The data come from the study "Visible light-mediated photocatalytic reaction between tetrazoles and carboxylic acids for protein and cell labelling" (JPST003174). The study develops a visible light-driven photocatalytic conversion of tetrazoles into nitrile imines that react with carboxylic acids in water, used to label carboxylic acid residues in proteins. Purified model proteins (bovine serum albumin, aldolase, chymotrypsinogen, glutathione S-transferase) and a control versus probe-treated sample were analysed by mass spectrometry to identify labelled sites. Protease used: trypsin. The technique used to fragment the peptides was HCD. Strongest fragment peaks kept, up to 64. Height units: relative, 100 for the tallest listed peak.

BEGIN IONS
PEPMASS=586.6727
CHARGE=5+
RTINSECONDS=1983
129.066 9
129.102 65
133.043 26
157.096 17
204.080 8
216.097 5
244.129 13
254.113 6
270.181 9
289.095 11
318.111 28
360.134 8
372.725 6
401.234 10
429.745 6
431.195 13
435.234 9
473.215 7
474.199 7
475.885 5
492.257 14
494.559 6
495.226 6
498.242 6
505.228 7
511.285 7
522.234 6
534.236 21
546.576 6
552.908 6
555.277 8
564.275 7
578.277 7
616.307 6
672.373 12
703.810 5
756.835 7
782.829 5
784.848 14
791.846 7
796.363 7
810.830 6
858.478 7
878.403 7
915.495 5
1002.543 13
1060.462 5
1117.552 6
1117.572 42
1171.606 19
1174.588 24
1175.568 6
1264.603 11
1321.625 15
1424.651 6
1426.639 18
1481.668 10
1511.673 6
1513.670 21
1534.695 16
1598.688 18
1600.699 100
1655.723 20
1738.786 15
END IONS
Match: IKDAMIC(cam)AGASGVSSC(cam)M(ox)GDSGGPLVC(cam)K(cam)K
Confidence: outside chance, 35%
Precursor neutral mass: 2928.327 Da
Peak assignments: 129.10: y_1-H2O, 133.04: imm(C(cam)), 216.10: int. GAS, 244.13: int. SGV, 289.10: int. C(cam)AG, 318.11: int. DAM, 360.13: int. C(cam)AGA, 401.23: y_6^2, 429.75: y_7^2, 431.20: int. DAMI, 492.26: y_3, 494.56: y_13^3, 672.37: b_6, 784.85: y_14^2, 796.36: b_16-NH3^2, 858.48: y_7, 915.50: y_8, 1002.54: y_9, 1117.57: y_10, 1174.59: y_11, 1175.57: b_12, 1321.63: y_12, 1481.67: y_13, 1655.72: y_15